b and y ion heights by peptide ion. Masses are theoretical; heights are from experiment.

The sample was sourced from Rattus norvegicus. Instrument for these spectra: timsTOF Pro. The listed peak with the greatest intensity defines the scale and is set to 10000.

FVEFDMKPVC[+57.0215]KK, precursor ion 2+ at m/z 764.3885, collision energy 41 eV
• 247.144,10000 <b2>
• 275.208,4844 <y2>
• 376.187,9062 <b3>
• 435.238,4688 <y3>
• 523.255,3203 <b4>
• 534.307,5078 <y4>
• 631.360,7500 <y5>
• 638.282,4219 <b5>
• 759.455,2188 <y6>
• 769.323,1797 <b6>
• 890.495,4297 <y7>
• 1005.522,4297 <y8>
• 1152.590,2422 <y9>
• 1281.633,2422 <y10>

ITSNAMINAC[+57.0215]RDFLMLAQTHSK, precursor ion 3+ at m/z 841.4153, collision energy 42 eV
• 371.204,1219 <y3>
• 392.719,6909 <y7++>
• 487.251,9917 <b5>
• 600.310,4553 <y5>
• 618.292,4958 <b6>
• 671.347,4146 <y6>
• 674.311,10000 <b12++>
• 731.376,5205 <b7>
• 784.431,3740 <y7>
• 804.387,6016 <b14++>
• 839.414,3577 <y14++>
• 845.419,2927 <b8>
• 896.435,4229 <y15++>
• 915.472,3577 <y8>
• 952.977,7886 <y16++>
• 1018.497,3577 <y17++>
• 1054.016,8130 <y18++>
• 1076.521,3984 <b19++>
• 1111.037,4553 <y19++>
• 1154.553,3984 <y20++>
• 1205.077,5205 <y21++>
• 1232.587,4309 <b11>
• 1494.683,6504 <b13>

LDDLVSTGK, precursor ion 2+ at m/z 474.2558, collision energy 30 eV
• 229.118,2433 <b2>
• 305.182,5205 <y3>
• 344.145,3379 <b3>
• 392.214,8076 <y4>
• 457.229,4224 <b4>
• 491.282,10000 <y5>
• 556.298,3479 <b5>
• 604.366,5034 <y6>
• 643.330,1858 <b6>
• 719.393,6353 <y7>
• 834.420,8750 <y8>